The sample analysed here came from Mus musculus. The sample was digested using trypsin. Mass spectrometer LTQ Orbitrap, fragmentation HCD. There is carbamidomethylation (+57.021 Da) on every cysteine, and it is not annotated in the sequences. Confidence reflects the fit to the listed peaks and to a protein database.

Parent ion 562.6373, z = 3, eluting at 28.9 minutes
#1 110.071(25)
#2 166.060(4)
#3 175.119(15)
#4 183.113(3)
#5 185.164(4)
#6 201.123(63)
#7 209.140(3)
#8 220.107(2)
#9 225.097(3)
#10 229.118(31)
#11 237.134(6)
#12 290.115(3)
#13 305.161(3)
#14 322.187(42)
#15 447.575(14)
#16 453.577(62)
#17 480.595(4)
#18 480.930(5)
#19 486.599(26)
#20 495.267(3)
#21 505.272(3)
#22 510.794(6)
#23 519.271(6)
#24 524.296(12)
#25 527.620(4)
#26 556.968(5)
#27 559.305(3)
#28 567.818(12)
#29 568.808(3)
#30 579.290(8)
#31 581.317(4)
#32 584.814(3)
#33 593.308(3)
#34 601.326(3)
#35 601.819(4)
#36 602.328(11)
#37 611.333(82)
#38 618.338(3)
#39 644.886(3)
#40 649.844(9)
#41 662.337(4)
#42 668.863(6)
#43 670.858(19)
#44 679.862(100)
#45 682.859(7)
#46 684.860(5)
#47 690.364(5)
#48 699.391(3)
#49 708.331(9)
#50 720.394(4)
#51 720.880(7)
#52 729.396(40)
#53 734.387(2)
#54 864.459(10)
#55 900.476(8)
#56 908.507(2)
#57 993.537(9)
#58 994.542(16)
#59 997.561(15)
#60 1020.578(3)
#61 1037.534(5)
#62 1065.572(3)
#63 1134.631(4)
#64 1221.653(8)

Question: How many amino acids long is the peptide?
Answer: A total of 13 residues.

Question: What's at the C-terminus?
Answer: That is arginine (R).

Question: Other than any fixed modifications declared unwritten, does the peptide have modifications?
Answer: Yes. What should be reported: dimethylation on K7 and dimethylation on K8.

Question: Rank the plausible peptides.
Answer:
- DLVHSNK[+28.0313]K[+28.0313]EQEFR - 0.90

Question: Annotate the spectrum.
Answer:
175.119: y1
322.187: y2
579.290: y4
708.331: y5
864.459: y6
1020.578: y7
510.794: y7²⁺
1134.631: y8
567.818: y8²⁺
1221.653: y9
611.333: y9²⁺
679.862: y10²⁺
453.577: y10³⁺
729.396: y11²⁺
486.599: y11³⁺
524.296: y12³⁺
229.118: b2
618.338: b10²⁺
682.859: b11²⁺
305.161: y2-NH3
559.305: y8-NH3²⁺
602.328: y9-H2O²⁺
670.858: y10-H2O²⁺
720.394: y11-H2O²⁺
720.880: y11-NH3²⁺
201.123: a2
556.968: parent-NH3³⁺
209.140: int(VH-CO)
225.097: int(HS)
237.134: int(VH)
495.267: int(HSNK[+28.0313])
110.071: imm. H